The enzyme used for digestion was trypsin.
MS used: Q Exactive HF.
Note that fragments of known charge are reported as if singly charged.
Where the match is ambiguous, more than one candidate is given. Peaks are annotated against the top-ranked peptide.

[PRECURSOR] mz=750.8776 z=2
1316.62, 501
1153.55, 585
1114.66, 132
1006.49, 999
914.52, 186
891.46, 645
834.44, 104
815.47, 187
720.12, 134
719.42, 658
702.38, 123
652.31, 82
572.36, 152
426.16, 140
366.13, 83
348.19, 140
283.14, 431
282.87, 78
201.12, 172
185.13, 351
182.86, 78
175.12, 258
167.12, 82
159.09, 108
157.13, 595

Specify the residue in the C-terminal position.
R, that is, arginine.

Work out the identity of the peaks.
y1 (175.12), y5 (572.36), y6 (719.42), y7 (834.44), y8 (891.46), y9 (1006.49), y10 (1153.55), y11 (1316.62), b2 (185.13), b3 (348.19), b2-18 (167.12), a2 (157.13), int YFD (426.16)

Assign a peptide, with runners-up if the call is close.
AIYFDGDFGQIVR
Estimated probability: 99%
Lower-ranked matches: -

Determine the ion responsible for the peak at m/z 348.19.
Ion: b3. m/z: 348.19. Corresponds to the first 3 residues (AIY), charge 1+.